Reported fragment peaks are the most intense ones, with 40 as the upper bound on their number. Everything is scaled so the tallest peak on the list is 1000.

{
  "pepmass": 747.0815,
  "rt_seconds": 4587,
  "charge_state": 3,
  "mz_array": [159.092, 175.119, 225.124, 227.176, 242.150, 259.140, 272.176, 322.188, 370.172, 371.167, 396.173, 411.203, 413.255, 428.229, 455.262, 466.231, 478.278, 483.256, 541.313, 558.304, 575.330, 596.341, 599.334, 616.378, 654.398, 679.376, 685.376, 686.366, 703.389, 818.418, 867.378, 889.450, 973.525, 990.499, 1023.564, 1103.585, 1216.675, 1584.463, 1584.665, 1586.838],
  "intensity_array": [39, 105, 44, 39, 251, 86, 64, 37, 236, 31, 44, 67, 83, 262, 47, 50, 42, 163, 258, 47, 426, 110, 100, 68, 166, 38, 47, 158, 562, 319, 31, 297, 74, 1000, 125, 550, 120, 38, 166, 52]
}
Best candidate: IQWLLPSGQLITADQPGVFR
Conf.: 0.99
Mods: none | Elemental formula: C104H163N27O28 | Calculated mass: 2238.2161 Da | Explained intensity: 85% | Cleavages seen: 14 of 19 | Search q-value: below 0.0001 | Precursor neutral mass: 2238.223 Da | Order not shown by the fragments: I1-Q2, P6-Q9, G17-V18
Fragment ions: 159.09 = immonium W; 175.12 = y1; 225.12 = b2-NH3; 227.18 = int. LL; 242.15 = b2; 322.19 = y2; 370.17 = int. PSGQ; 411.20 = b3-NH3; 413.26 = int. WLL; 428.23 = b3; 478.28 = y4; 483.26 = int. PSGQL; 541.31 = b4; 558.30 = y5-NH3; 575.33 = y5; 596.34 = int. PSGQLI; 654.40 = b5; 686.37 = y6-NH3; 703.39 = y6; 818.42 = y7; 889.45 = y8; 990.50 = y9; 1023.56 = b9; 1103.59 = y10; 1216.68 = y11

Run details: Species: Schistosoma mansoni. The protease used was trypsin.